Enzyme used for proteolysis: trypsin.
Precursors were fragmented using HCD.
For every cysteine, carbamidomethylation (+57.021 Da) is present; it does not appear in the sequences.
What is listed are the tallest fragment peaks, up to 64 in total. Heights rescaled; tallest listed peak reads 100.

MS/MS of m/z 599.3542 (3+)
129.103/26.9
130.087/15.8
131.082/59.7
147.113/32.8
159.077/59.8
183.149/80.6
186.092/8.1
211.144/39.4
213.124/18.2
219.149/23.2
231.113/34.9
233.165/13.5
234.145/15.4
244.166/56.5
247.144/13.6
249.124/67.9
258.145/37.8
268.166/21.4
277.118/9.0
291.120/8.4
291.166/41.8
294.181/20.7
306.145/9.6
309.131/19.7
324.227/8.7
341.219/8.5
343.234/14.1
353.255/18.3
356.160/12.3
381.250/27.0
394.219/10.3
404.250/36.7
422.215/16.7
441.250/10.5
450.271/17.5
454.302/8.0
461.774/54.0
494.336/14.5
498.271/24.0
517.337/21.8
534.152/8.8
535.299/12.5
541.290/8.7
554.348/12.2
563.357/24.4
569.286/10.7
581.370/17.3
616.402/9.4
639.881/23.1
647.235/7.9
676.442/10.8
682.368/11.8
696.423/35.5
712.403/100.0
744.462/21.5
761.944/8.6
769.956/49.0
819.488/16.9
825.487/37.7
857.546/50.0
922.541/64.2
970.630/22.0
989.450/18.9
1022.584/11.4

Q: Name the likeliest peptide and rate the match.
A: SAVFLGNHIIQVLLGSK 0.99

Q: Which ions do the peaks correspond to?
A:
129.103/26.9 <y1-H2O>
130.087/15.8 <y1-NH3>
131.082/59.7 <a2>
147.113/32.8 <y1>
159.077/59.8 <b2>
183.149/80.6 <?>
186.092/8.1 <?>
211.144/39.4 <?>
213.124/18.2 <?>
219.149/23.2 <?>
231.113/34.9 <?>
233.165/13.5 <?>
234.145/15.4 <y2>
244.166/56.5 <?>
247.144/13.6 <?>
249.124/67.9 <?>
258.145/37.8 <b3>
268.166/21.4 <?>
277.118/9.0 <?>
291.120/8.4 <?>
291.166/41.8 <y3>
294.181/20.7 <?>
306.145/9.6 <?>
309.131/19.7 <int. GNH>
324.227/8.7 <?>
341.219/8.5 <int. IQV>
343.234/14.1 <?>
353.255/18.3 <?>
356.160/12.3 <?>
381.250/27.0 <?>
394.219/10.3 <?>
404.250/36.7 <y4>
422.215/16.7 <int. LGNH>
441.250/10.5 <?>
450.271/17.5 <?>
454.302/8.0 <int. IIQV>
461.774/54.0 <?>
494.336/14.5 <?>
498.271/24.0 <?>
517.337/21.8 <y5>
534.152/8.8 <?>
535.299/12.5 <?>
541.290/8.7 <?>
554.348/12.2 <y10^2>
563.357/24.4 <?>
569.286/10.7 <?>
581.370/17.3 <?>
616.402/9.4 <y6>
639.881/23.1 <y12^2>
647.235/7.9 <?>
676.442/10.8 <?>
682.368/11.8 <?>
696.423/35.5 <y13^2>
712.403/100.0 <?>
744.462/21.5 <y7>
761.944/8.6 <?>
769.956/49.0 <y14^2>
819.488/16.9 <y15^2>
825.487/37.7 <?>
857.546/50.0 <y8>
922.541/64.2 <?>
970.630/22.0 <y9>
989.450/18.9 <?>
1022.584/11.4 <?>
Another precursor seems to contribute: EFPILTGFFK/2 at m/z 599.83, with b2 277.118, y2 294.181, y3 441.250, y4 498.271, y6 712.403, y7 825.487, y8 922.541